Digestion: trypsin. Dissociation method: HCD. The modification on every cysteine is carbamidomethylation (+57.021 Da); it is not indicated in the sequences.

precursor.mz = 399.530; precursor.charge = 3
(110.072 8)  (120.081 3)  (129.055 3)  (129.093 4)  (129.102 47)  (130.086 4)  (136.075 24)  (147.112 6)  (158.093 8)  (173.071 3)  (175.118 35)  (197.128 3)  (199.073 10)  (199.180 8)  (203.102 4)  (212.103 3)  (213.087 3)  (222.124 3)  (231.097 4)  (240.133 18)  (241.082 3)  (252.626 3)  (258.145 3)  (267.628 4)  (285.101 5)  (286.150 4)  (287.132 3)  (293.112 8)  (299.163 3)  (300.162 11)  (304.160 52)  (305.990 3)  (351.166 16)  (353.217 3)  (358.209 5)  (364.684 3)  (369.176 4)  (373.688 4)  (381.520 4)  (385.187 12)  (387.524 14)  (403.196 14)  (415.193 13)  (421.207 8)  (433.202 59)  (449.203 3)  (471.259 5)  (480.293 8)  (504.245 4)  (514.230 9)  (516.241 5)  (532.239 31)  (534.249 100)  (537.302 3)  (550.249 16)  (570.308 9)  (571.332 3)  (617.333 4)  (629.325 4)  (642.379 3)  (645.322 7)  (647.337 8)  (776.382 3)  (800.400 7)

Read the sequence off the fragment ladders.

At charge 3+, a precursor m/z of 399.530 gives a neutral mass of 1195.568 Da.

y ions in order from the C-terminus, measured from water plus a proton (19.018):
y1 175.118: +156.100 = R
y2 304.160: +129.042 = a mass that would fit E
y3 433.202: +129.042 = E
y4 534.249: +101.047 = T
y5 647.337: +113.088 = L/I
y6 776.382: +129.045 = E
Remainder from the last y ion to MH+: 420.19 = an unread stretch

b series from the N-terminal end, starting value H+ (1.007):
b2 258.145: +257.138 = tentatively E + K, or R + T, order unknown
b3 421.207: +163.062 = Y
b4 550.249: +129.042 = E

Putting the steps together: {257.138}YELTE{129.042}R. This is not a full sequence. Mass does not tell L from I, so L stands for either.

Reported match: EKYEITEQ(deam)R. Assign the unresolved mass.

257.138: EK, 257.138 by calculation
129.042: Q(deam), 129.043 by calculation
Its calculated mass is 1195.572 Da, and the precursor gives 1195.568.

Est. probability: 0.99
Peak labels:
ion	m/z
y4	534.249
y3	433.202
y2	304.160
y1	175.118
b4-18	532.239
imm. Y	136.075
b2-18	240.133
b4	550.249
b3-18	403.196
y3-18	415.193
b3	421.207
y5	647.337
y1-17	158.093
internal YE	293.112
b5-18	645.322
y4-18	516.241
internal TE	231.097
internal TE-28	203.102
y2-18	286.150
y5-18	629.325
y4(2+)	267.628
b6-18(2+)	373.688
internal TE-18	213.087
b2	258.145
y2-17	287.132
y6	776.382